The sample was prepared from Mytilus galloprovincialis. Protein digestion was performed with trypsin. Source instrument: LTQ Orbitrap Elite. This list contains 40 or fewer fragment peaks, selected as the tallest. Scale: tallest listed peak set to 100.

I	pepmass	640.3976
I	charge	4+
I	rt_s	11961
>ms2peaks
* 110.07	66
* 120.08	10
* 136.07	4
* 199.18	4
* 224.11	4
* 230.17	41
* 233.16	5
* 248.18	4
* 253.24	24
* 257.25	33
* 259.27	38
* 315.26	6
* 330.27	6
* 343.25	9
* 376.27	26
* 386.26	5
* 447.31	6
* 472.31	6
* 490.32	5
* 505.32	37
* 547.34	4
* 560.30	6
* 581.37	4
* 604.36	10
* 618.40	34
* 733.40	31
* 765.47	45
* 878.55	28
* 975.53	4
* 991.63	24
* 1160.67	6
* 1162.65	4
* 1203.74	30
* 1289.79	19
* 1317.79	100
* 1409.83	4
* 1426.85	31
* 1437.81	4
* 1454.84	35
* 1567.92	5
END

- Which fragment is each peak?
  {"376.27": "y1", "505.32": "y2", "618.40": "y3", "765.47": "y4", "878.55": "y5", "991.63": "y6", "343.25": "b1", "490.32": "b2", "547.34": "b3", "604.36": "b4", "733.40": "b5", "1203.74": "b7", "1317.79": "b8", "1454.84": "b9", "1567.92": "b10", "472.31": "b2-H2O", "1437.81": "b9-NH3", "315.26": "a1", "1289.79": "a8", "1426.85": "a9", "110.07": "Imm-H", "120.08": "Imm-F", "230.17": "tag ion"}

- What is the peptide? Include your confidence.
  1. [TMT6plex]-IFGGEIK[TMT6plex]NHILLFLEK[TMT6plex] [99%]